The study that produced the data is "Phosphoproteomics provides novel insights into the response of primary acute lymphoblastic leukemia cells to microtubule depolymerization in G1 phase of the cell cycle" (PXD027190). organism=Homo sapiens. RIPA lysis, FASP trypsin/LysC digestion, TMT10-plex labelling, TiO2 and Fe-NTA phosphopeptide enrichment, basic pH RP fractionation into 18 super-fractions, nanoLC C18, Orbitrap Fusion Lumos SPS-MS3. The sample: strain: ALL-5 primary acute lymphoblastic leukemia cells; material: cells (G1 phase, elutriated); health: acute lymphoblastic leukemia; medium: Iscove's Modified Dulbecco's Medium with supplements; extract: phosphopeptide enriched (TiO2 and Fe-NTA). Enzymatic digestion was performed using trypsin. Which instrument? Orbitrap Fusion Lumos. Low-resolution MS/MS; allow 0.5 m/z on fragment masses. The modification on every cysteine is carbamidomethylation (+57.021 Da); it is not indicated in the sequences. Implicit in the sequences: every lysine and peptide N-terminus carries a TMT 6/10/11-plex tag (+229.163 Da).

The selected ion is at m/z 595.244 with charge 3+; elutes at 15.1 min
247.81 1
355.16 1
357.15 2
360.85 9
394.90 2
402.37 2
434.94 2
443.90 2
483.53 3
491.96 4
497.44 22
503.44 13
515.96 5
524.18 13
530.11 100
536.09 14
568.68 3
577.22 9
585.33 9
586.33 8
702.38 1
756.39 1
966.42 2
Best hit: S(ph)RS(ph)YT(ph)PEYRR (confidence 70%); or S(ph)RSY(ph)T(ph)PEYRR (confidence 15%); or SRS(ph)Y(ph)T(ph)PEYRR (confidence 10%)
The fragments leave the site open.
Peak labels (first sequence): 360.85 -> y5++ or b3++, 536.09 -> b2-NH3, 756.39 -> b9-H3PO4++